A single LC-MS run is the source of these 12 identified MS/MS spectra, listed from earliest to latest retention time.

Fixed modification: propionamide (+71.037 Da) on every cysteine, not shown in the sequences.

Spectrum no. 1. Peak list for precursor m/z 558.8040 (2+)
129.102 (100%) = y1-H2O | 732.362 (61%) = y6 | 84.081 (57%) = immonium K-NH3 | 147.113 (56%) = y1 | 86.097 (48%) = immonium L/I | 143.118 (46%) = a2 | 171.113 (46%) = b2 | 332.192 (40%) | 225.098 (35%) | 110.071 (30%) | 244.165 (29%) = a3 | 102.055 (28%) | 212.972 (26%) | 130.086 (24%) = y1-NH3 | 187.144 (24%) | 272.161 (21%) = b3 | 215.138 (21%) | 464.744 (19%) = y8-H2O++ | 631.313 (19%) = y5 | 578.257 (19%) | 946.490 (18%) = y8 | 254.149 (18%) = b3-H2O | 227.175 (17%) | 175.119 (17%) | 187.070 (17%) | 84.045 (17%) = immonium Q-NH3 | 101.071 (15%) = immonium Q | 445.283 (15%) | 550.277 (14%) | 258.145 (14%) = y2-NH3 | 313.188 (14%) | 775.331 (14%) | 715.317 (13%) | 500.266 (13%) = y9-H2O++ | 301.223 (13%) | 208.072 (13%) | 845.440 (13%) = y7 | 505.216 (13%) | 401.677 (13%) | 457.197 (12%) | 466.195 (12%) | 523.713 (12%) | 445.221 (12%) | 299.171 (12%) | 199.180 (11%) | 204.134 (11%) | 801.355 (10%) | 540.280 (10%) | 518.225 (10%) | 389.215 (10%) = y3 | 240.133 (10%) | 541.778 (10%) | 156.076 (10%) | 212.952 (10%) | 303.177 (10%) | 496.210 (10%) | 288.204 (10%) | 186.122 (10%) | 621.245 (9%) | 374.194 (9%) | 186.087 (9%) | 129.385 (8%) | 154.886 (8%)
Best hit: VATLTNQNQK
Confidence: near certain, 99%
Formula: C46H81N15O17
Share of listed intensity explained: 51%
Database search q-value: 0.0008
Protein match: Transmembrane protein 214 (TMEM214, A4FV45)
Order taken from the database: V1-A2, N6-Q7, N8-Q9

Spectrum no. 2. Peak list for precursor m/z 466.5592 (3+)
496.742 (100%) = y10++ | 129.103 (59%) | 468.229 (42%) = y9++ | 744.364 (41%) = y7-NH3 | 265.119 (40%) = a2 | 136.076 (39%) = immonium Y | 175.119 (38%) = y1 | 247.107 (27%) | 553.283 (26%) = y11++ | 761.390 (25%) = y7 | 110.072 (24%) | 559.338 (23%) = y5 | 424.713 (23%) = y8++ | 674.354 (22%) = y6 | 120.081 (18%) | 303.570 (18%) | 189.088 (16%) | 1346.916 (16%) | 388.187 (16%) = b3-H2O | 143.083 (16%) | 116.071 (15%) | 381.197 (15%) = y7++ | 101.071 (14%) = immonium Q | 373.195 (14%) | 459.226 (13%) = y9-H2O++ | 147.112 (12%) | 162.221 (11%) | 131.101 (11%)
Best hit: EYLGSSSDGQAKR
Confidence: near certain, 99%
Formula: C57H92N18O23
Share of listed intensity explained: 65%
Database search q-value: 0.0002
Protein match: Carboxylic ester hydrolase (CES3, F1MI11)
Order taken from the database: E1-Y2, G9-K12

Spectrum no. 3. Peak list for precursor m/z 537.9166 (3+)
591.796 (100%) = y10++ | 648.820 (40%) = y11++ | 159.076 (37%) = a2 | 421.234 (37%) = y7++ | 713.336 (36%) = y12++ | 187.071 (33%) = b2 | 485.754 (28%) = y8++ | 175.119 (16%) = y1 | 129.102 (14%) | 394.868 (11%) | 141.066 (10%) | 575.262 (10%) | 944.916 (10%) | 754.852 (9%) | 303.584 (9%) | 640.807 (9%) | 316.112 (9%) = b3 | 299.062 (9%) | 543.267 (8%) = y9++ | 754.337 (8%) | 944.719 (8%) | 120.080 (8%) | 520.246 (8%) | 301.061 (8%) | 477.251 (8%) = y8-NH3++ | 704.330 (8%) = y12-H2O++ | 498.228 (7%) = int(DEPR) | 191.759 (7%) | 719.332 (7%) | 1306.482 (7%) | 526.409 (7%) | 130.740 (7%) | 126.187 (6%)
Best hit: DAENPDEPREGINR
Confidence: near certain, 99%
Formula: C64H102N22O27
Share of listed intensity explained: 68%
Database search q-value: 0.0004
Protein match: RAB3 GTPase activating non-catalytic protein subunit 2 (RAB3GAP2, A0AAA9T768)
Order taken from the database: D1-A2, P8-N13

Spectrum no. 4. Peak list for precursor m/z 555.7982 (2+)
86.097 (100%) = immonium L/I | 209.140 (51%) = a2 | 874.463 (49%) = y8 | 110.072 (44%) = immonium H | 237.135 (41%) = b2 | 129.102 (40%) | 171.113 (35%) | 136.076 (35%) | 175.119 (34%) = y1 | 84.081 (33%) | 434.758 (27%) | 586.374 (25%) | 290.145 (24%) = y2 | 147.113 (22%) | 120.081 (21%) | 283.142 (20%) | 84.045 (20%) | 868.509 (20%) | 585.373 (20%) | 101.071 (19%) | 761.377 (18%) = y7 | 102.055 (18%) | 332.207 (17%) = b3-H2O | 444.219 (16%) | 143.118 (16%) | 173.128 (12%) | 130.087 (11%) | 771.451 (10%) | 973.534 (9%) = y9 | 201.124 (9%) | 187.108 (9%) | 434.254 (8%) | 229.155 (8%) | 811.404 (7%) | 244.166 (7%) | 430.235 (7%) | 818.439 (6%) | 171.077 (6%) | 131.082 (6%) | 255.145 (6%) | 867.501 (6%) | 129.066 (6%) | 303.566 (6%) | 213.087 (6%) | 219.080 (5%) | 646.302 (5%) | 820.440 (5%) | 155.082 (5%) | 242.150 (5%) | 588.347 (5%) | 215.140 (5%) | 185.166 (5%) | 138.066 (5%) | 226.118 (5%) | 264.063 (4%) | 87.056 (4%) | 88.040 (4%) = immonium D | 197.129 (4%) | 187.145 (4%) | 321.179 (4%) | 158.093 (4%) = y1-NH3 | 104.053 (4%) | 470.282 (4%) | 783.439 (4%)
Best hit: HVLGVSLDDR
Confidence: near certain, 99%
Formula: C47H79N15O16
Share of listed intensity explained: 40%
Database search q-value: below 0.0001
Protein match: Solute carrier family 2, facilitated glucose transporter member 2 (SLC2A2, P58351)
Order taken from the database: G4-D8

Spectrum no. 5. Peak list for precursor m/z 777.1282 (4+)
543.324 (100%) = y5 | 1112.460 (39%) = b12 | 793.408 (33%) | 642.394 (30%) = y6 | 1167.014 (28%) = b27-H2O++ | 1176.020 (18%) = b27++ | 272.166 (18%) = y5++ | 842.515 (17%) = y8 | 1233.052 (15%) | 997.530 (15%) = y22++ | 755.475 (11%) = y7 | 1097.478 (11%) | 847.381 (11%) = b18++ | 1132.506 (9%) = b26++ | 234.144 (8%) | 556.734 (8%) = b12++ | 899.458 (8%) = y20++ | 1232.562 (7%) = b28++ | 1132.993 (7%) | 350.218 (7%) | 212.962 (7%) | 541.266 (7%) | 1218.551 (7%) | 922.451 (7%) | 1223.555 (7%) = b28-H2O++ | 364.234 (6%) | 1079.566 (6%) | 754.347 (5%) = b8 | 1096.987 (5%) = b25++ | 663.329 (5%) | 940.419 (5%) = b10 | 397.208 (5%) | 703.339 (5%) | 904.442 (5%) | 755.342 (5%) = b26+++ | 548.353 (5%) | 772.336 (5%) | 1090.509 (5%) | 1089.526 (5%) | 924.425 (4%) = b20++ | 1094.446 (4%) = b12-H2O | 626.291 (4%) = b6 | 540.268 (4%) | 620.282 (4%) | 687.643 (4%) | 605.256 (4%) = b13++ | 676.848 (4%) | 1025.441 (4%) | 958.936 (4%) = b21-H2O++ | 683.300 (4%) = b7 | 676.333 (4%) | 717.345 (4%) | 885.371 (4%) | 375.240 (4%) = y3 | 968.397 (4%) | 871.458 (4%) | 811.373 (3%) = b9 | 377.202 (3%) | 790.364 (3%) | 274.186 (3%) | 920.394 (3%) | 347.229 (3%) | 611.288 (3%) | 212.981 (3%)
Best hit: ERGPGEGAGEGDPVGGRDPGSGSGGASLVPAVTR
Confidence: very likely, 90%
Formula: C126H205N43O49
Share of listed intensity explained: 63%
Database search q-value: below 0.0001
Protein match: Solute carrier family 26 member 1 (SLC26A1, A0A3Q1M3P2)
Order taken from the database: E1-E6, G11-D12, G15-D18, P19-G20, S21-G25, P30-A31, V32-R34
Likely co-fragmented peptide: VIHVVTSEM(+15.99)DNYEPGVYTEK/3 at m/z 776.04, with b3 350.218 | y3 377.202 | y4 540.268 | b5 548.353 | y7 793.408 | y8 922.451

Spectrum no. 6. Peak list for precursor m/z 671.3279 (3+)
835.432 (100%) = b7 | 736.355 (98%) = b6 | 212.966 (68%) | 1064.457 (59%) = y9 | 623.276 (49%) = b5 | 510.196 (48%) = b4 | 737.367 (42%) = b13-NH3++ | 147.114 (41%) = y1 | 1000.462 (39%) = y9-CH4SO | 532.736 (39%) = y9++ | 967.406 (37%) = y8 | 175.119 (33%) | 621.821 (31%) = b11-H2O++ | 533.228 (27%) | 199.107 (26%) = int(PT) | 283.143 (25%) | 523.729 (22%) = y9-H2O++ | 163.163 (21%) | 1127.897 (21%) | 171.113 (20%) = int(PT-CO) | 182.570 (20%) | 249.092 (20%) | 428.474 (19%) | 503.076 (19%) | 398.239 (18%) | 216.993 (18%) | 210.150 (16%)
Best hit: DQHEIIVIPTNTENNM(+15.99)K
Confidence: very likely, 90%
Formula: C84H138N24O31S
Share of listed intensity explained: 67%
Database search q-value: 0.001
Protein match: Cordon-bleu WH2 repeat protein like 1 (COBLL1, A0A3Q1NNE9)
Order taken from the database: D1-E4, T10-M16

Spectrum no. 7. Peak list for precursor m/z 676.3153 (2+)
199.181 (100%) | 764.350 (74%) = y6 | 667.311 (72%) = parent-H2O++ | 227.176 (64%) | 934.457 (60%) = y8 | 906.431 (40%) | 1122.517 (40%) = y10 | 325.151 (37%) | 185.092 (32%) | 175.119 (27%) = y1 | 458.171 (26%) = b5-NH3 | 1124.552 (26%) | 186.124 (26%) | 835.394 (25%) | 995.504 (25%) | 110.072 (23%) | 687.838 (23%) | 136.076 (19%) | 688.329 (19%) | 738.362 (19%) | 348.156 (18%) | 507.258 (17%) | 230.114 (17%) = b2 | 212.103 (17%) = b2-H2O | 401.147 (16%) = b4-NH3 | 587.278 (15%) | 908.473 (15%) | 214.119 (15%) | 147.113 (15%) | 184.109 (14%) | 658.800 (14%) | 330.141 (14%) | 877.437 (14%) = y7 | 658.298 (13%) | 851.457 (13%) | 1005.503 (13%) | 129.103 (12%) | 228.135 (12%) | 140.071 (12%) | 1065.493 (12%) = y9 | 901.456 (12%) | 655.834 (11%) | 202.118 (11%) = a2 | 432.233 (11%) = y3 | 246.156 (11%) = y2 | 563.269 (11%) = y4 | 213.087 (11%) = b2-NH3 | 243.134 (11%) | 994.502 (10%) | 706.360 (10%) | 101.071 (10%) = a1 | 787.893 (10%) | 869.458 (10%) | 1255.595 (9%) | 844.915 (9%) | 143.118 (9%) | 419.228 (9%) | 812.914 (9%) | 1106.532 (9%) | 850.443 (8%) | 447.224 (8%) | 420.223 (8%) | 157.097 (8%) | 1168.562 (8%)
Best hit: QTGMGISNMWAR
Confidence: near certain, 99%
Formula: C56H90N18O17S2
Share of listed intensity explained: 34%
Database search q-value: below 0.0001
Protein match: Solute carrier family 22 member 8 (SLC22A8, F1MII8)
Order taken from the database: Q1-T2, S7-N8

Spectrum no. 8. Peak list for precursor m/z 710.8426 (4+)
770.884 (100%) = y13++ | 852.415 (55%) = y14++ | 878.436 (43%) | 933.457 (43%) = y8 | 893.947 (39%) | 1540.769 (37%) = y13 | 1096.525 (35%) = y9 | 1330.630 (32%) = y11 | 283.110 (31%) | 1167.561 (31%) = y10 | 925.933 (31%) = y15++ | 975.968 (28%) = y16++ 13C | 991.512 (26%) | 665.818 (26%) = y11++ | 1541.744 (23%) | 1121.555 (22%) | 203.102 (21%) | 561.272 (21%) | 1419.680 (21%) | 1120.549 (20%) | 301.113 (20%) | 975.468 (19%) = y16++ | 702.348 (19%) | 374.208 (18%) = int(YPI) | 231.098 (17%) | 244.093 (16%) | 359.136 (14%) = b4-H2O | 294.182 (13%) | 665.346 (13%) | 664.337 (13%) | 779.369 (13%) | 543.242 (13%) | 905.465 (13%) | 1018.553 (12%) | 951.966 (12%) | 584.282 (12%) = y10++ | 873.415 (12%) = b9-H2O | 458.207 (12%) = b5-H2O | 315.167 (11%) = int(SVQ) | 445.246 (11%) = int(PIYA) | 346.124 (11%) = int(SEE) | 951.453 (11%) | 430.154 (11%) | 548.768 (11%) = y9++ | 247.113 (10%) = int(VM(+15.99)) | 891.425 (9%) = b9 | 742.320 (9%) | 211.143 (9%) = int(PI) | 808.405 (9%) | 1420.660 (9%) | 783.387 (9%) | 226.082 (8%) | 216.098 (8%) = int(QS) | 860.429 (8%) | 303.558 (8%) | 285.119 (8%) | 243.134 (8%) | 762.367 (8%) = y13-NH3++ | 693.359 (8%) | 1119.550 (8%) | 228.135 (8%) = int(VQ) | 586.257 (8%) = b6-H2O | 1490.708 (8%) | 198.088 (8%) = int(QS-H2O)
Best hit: SAMSVQSSLVM(+15.99)YPIYAYGSEEQKQK
Confidence: very likely, 90%
Formula: C124H194N30O42S2
Share of listed intensity explained: 52%
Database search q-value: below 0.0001
Protein match: Glutaryl-CoA dehydrogenase, mitochondrial (GCDH, Q2KHZ9)
Order taken from the database: S1-L9, P13-I14, G18-K25

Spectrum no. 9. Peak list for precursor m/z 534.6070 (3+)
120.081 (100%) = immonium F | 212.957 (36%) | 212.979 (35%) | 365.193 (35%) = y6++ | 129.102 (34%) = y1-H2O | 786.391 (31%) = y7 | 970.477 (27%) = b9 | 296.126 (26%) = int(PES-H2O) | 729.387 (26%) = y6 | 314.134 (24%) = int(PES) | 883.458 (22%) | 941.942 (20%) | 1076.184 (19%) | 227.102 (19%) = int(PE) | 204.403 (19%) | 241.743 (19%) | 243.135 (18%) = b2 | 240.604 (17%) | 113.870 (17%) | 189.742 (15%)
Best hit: ELLPESFGPEDLQK
Confidence: very likely, 90%
Formula: C72H112N16O25
Share of listed intensity explained: 61%
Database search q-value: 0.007
Protein match: Cytidine deaminase (CDA, A0AAA9TAP6)
Order taken from the database: E1-L2, L3-F7, E10-K14

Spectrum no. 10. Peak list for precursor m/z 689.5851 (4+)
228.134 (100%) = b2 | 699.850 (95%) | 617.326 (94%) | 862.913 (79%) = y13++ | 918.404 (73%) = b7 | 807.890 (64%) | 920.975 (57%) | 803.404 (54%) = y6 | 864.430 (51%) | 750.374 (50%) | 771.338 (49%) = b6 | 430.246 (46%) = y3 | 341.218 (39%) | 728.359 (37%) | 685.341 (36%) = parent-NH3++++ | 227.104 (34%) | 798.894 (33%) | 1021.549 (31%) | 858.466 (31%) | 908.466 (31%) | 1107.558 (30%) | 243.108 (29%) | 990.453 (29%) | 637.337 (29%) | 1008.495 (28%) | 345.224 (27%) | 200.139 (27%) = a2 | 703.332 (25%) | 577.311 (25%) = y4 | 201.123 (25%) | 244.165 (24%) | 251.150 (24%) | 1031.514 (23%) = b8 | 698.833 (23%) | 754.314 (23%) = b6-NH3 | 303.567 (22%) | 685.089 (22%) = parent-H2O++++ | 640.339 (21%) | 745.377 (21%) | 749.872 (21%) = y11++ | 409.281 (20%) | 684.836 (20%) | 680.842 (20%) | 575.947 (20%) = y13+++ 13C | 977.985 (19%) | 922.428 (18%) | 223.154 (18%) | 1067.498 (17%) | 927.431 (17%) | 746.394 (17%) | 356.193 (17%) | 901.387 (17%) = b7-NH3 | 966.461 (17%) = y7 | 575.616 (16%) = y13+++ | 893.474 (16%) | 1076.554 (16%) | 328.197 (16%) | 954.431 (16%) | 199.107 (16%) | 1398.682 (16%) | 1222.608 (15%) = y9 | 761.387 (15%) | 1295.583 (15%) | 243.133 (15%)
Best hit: QVHYNEFIPEFEKQYPEFPWK
Confidence: near certain, 98%
Formula: C134H179N29O35
Share of listed intensity explained: 33%
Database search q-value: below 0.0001
Protein match: Tubulin tyrosine ligase like 12 (TTLL12, Q08E58)
Order taken from the database: Q1-V2, H3-E6, P9-E10, F11-E12, K13-Q14, P16-E17, P19-K21
Likely co-fragmented peptide: AGNILFTLDGDIK/2 at m/z 688.87, with b3 243.108 | b4 356.193 | y8 908.466 | y9 1021.549

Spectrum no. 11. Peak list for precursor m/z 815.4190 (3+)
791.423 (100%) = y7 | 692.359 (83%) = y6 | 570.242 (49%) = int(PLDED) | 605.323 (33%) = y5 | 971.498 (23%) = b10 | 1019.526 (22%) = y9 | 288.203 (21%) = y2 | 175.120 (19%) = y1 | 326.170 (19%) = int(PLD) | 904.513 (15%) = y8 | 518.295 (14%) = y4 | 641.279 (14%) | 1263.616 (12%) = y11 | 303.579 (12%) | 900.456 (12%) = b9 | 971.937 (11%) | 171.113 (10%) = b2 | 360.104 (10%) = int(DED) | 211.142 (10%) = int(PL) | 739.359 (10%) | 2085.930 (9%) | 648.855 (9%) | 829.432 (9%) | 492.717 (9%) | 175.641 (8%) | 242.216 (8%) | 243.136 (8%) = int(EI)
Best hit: VAASLSEIEAPLDEDIVSSTEIR
Confidence: near certain, 99%
Formula: C104H174N26O41
Share of listed intensity explained: 82%
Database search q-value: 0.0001
Protein match: Microtubule-associated protein 4 (MAP4, P36225)
Order taken from the database: V1-A2, A3-E9, P11-L12, D13-E14, T20-E21

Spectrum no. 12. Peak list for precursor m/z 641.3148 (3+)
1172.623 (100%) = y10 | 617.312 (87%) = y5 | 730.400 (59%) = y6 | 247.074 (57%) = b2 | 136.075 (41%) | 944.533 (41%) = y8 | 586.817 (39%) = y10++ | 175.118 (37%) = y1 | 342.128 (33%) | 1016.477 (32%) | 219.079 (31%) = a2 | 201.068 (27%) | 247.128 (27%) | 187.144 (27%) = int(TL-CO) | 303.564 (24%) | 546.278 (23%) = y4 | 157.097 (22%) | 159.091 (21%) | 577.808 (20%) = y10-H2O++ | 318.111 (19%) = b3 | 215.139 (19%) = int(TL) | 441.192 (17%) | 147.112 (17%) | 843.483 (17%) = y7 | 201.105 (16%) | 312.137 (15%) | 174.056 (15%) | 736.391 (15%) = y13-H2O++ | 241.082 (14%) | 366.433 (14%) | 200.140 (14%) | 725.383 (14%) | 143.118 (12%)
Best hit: MDADGFLPMTLIASFHR
Confidence: near certain, 99%
Formula: C86H132N22O24S2
Share of listed intensity explained: 61%
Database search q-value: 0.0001
Protein match: La ribonucleoprotein 1, translational regulator (LARP1, A0AAA9SJ67)
Order taken from the database: M1-D2, D4-L7, P8-M9, S14-H16

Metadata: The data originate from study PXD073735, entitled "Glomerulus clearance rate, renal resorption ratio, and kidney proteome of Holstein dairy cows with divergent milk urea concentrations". In terms of species, the sample is from Bos taurus. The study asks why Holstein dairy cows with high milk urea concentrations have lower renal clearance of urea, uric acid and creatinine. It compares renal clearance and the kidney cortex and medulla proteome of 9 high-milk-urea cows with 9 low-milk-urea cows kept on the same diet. Digestion enzyme: trypsin. MS used: Q Exactive HF.